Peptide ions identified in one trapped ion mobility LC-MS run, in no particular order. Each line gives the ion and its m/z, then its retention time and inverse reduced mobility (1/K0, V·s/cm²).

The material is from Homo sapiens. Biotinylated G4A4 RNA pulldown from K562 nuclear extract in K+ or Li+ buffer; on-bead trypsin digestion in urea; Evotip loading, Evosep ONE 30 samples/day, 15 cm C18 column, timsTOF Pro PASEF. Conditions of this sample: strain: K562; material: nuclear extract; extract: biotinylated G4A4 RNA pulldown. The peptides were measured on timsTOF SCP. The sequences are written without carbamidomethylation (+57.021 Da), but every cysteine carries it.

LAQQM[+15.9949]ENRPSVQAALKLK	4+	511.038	18.2	0.794
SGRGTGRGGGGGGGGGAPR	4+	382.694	3.7	0.670
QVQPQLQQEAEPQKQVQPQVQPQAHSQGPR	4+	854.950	15.5	1.015
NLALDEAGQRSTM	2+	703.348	20.9	0.958
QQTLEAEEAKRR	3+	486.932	8.9	0.774
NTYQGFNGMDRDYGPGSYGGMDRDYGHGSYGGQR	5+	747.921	22.7	0.962
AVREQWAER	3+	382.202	12.5	0.712
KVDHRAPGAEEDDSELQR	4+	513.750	9.6	0.769
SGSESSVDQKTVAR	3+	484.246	7.8	0.740
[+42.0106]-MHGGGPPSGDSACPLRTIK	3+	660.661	19.2	0.896
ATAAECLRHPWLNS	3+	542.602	22.6	0.767
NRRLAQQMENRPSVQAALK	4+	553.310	14.9	0.865
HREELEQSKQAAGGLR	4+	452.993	9.2	0.770
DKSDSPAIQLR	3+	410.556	16.0	0.758
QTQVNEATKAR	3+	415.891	7.0	0.737
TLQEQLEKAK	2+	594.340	16.1	0.923
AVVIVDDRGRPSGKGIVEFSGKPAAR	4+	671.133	18.2	0.960
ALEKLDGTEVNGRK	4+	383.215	12.2	0.745
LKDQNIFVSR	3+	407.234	17.8	0.751
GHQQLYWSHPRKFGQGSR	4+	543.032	13.6	0.790
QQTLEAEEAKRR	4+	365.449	8.8	0.680
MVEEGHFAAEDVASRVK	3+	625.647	19.3	0.905
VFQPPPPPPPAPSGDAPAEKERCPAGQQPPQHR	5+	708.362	15.8	0.967
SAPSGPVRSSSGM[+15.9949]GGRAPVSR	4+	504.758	8.5	0.812
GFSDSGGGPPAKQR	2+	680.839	9.0	0.938
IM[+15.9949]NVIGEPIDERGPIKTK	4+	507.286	19.3	0.785
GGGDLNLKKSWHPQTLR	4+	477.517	17.3	0.785